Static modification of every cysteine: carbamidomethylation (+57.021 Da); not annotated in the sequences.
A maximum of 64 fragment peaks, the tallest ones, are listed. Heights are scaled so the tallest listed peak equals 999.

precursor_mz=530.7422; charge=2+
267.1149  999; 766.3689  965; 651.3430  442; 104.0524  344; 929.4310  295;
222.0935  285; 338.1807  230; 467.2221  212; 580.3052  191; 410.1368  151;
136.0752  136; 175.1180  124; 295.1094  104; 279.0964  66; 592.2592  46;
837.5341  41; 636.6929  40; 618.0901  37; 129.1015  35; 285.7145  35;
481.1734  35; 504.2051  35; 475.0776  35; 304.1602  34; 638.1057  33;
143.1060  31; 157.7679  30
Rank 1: MYDAIEYR (0.99)
PTMs: none
Chemical formula: C47H69N11O15S
Monoisotopic mass: 1059.4695 Da
Mass error: +0.3 ppm
Share of listed intensity explained: 86%
Bonds covered: 7 of 7
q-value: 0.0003
Measured neutral mass: 1059.470 Da
Order not shown by the fragments: none
Assignments:
* 104.05 = imm M
* 136.08 = imm Y
* 175.12 = y1
* 267.11 = a2
* 279.10 = int(YD)
* 295.11 = b2
* 338.18 = y2
* 410.14 = b3
* 467.22 = y3
* 481.17 = b4
* 580.31 = y4
* 651.34 = y5
* 766.37 = y6
* 929.43 = y7

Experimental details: The digestion used trypsin. The fragmentation method was HCD, and the measurements were made on Orbitrap Fusion Lumos.